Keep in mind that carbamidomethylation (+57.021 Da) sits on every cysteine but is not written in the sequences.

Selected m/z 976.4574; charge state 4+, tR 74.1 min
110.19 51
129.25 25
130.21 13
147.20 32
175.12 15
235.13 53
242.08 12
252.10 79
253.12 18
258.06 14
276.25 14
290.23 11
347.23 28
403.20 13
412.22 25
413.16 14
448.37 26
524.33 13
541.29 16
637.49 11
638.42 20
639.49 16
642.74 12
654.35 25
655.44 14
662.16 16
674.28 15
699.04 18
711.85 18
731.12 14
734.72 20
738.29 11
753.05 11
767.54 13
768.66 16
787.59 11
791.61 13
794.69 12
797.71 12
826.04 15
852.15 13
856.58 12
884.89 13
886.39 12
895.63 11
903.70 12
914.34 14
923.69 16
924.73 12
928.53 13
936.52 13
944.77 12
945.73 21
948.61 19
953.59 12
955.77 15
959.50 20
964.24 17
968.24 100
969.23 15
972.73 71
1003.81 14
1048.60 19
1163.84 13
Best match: NHCEILQGNAHFIDEHTLALECHDGTVETLTAEK, probability 0.99
Modifications: only the fixed ones; Intensity explained: 33%; Backbone bonds with an ion: 11 of 33; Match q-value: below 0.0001; Stretches of unproven order: N1-H2, L6-A19, L20-E21, C22-D24, G25-V27, E28-T31
Interpreted peaks: 147.20 [y(1)] | 276.25 [y(2)] | 347.23 [y(3)] | 791.61 [y(7)] | 1048.60 [y(10)] | 731.12 [y(13)^2] | 852.15 [y(15)^2] | 252.10 [b(2)] | 412.22 [b(3)] | 541.29 [b(4)] | 654.35 [b(5)] | 235.13 [b(2)-NH3] | 448.37 [y(4) or b(7)^2] | 110.19 [Imm-H] | 655.44 [b(5) iso1]

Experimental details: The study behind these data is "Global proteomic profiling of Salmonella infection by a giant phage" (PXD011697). Sample details: organism: Salmonella enterica serovar Typhimurium; material: cells; medium: M9CA medium with glucose. Digestion was done with trypsin. The instrument used was Orbitrap Fusion Lumos. MS2 resolution: low (0.5 m/z tolerance).